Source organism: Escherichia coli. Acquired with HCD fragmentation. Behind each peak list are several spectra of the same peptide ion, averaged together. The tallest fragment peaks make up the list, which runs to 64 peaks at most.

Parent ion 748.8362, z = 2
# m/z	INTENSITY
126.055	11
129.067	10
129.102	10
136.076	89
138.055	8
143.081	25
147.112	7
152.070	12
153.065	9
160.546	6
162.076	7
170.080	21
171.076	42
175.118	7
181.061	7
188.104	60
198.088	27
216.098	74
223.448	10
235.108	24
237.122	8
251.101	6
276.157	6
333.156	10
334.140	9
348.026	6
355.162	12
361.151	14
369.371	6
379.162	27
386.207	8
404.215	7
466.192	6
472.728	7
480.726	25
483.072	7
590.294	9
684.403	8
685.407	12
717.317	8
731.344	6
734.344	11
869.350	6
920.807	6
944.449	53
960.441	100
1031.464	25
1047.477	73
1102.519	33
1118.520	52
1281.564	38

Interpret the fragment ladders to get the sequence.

Given a precursor m/z of 748.8362 and a charge of 2+, the neutral mass equals 1495.658 Da.

y ions read from the C-terminal end; the starting point is water plus a proton (19.018):
y1 147.112: +128.094 = K
y2 276.157: +129.045 = E
y3 404.215: +128.058 = Q
y4 590.294: +186.079 = W
y(n) 734.344: +144.050 = a gap consistent with G + S
y(n) 960.441: +226.097 = a gap consistent with E + P
y(n) 1047.477: +87.036 = S
y(n) 1118.520: +71.043 = A
y(n) 1281.564: +163.044 = Y
The whole peptide (MH+) lies 215.10 above the last y ion, matching a gap consistent with N + T, or Q + S

b series from the N-terminal end, starting value H+ (1.007):
b2 216.098: +215.091 = a gap consistent with N + T, or Q + S
b3 379.162: +163.064 = Y

These singly charged ions give only part of the sequence: [gap 215.091]YAS[gap 226.097][gap 144.050]WQEK.

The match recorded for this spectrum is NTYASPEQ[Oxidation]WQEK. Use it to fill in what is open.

The gap of 215.091 is NT, calculated 215.091.
The gap of 226.097 is PE, calculated 226.095.
The gap of 144.050 is Q[Oxidation], calculated 144.053.
Peptide mass: 1495.658 Da (calculated).

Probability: 99%
Fragment ions: 147.11 y1; 276.16 y2; 404.22 y3; 590.29 y4; 734.34 y5; 960.44 y7; 480.73 y7++; 1047.48 y8; 1118.52 y9; 1281.56 y10; 216.10 b2; 379.16 b3; 129.10 y1-H2O; 386.21 y3-H2O; 717.32 y5-NH3; 198.09 b2-H2O; 361.15 b3-H2O; 188.10 a2; 235.11 int(YA); 136.08 Y immonium